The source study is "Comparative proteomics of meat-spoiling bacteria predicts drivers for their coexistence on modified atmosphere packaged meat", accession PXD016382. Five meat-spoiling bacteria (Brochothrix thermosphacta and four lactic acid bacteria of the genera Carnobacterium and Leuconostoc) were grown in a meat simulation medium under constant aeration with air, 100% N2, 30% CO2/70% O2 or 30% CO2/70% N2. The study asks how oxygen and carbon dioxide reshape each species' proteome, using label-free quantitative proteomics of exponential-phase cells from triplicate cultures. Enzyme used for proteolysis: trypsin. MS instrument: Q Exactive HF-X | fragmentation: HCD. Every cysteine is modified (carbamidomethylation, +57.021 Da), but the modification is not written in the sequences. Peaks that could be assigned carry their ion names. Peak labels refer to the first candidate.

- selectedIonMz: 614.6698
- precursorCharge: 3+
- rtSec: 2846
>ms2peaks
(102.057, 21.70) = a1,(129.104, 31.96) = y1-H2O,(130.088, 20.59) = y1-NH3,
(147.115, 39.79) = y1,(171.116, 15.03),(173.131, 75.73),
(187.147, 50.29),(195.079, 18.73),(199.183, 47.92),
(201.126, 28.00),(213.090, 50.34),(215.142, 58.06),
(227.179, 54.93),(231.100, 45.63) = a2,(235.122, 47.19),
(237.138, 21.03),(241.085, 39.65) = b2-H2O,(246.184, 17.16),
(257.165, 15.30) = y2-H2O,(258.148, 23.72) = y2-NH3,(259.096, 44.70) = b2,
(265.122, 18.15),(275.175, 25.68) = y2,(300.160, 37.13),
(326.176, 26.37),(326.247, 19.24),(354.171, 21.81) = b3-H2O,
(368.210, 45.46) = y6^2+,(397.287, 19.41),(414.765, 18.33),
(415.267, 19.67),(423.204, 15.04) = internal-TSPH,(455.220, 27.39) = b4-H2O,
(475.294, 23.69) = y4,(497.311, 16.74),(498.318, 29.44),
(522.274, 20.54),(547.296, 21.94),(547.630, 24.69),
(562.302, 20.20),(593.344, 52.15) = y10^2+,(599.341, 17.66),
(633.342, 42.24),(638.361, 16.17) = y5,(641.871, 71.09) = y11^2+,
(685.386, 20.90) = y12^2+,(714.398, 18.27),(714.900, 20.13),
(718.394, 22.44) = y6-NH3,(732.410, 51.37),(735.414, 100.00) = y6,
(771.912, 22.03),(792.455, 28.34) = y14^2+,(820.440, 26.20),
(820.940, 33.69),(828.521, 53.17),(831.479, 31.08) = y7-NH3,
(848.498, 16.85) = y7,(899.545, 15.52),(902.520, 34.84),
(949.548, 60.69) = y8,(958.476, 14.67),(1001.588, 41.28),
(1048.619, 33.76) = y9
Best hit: EEITSPHVTLPYSIQK
Est. probability: 0.99
Elemental formula: C83H132N20O27 | Theoretical neutral mass: 1840.9571 Da | Precursor mass error: +16.5 ppm | Matched intensity: 43% | Cleavages seen: 12 of 15 | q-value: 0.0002 | Organism: Brochothrix thermosphacta | Observed mass: 1840.988 Da | Order taken from the database: I3-T4, S13-I14
Probably co-isolated: IIVAVVASNVSR, 2+, precursor 614.38. Ions: 227.179 -> b2, 326.247 -> b3, 397.287 -> b4, 562.302 -> y5, 633.342 -> y6, 732.410 -> y7, 902.520 -> y9, 1001.588 -> y10